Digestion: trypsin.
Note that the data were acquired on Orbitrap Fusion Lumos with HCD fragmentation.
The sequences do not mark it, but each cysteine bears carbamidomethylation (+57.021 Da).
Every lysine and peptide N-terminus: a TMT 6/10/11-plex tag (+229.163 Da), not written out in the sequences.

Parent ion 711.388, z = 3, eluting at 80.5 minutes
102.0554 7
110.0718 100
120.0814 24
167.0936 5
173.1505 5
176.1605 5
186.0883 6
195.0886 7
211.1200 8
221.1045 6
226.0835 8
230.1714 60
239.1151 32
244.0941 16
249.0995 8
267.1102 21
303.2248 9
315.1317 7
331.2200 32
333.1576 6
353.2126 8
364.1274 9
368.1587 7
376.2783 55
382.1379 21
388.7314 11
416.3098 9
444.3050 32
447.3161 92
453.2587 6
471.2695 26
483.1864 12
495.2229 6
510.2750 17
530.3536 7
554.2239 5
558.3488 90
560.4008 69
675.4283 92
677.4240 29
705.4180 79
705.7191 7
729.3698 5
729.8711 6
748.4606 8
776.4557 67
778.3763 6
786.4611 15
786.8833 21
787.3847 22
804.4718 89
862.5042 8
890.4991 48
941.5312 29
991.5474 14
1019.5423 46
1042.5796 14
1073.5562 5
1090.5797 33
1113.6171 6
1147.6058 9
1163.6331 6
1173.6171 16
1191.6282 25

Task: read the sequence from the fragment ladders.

The precursor at m/z 711.388, charge 3+, has a neutral mass of 2131.142 Da.

y series, read from the C-terminus, beginning at water plus a proton (19.018):
y1 376.2783: +357.2605 = K(+229.16)
y2 447.3161: +71.0378 = A
y3 560.4008: +113.0847 = L/I
y4 675.4283: +115.0275 = D
y5 804.4718: +129.0435 = E
y6 941.5312: +137.0594 = H
y7 1042.5796: +101.0484 = T
y8 1113.6171: +71.0375 = A
Delta mass, final y ion to intact peptide (MH+): 1018.53 = a gap of unknown composition

b series, N-terminal residue first, counted from a proton (1.007):
b1 331.2200: +330.2127 = T with the terminal +229.16
b2 444.3050: +113.0850 = L/I
b3 558.3488: +114.0438 = N
b4 705.4180: +147.0692 = F
b5 776.4557: +71.0377 = A
b6 890.4991: +114.0434 = N
b7 1019.5423: +129.0432 = E
b8 1090.5797: +71.0374 = A
b9 1191.6282: +101.0485 = T

The peptide matched here is TINFANEATHEDIAK; its mass is calculated as 2131.132 Da. The steps do not tell L from I, so the letters chosen there are not shown by the ladders.

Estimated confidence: almost certain
What each peak is: 102.0554 = E immonium | 110.0718 = H immonium | 120.0814 = F immonium | 186.0883 = internal-AN | 211.1200 = internal-TH-28 | 221.1045 = internal-TH-18 | 226.0835 = internal-NE-18 | 230.1714 = cleaved tag | 239.1151 = internal-TH | 244.0941 = internal-NE | 249.0995 = internal-HE-18 | 267.1102 = internal-HE | 303.2248 = a1 | 315.1317 = internal-ANE | 331.2200 = b1 | 333.1576 = internal-NFA | 364.1274 = internal-HED-18 | 368.1587 = internal-THE | 376.2783 = y1 | 382.1379 = internal-HED | 416.3098 = a2 | 444.3050 = b2 | 447.3161 = y2 | 471.2695 = y6^2+ | 483.1864 = internal-THED | 495.2229 = internal-HEDI | 530.3536 = a3 | 558.3488 = b3 | 560.4008 = y3 | 675.4283 = y4 | 677.4240 = a4 | 705.4180 = b4 | 705.7191 = p-17^3+ | 729.3698 = b11^2+ | 729.8711 = b11^2+ iso1 | 748.4606 = a5 | 776.4557 = b5 | 778.3763 = b12-17^2+ | 786.4611 = y5-18 | 786.8833 = b12^2+ | 787.3847 = b12^2+ iso1 | 804.4718 = y5 | 862.5042 = a6 | 890.4991 = b6 | 941.5312 = y6 | 991.5474 = a7 | 1019.5423 = b7 | 1042.5796 = y7 | 1073.5562 = b8-17 | 1090.5797 = b8 | 1113.6171 = y8 | 1163.6331 = a9 | 1173.6171 = b9-18 | 1191.6282 = b9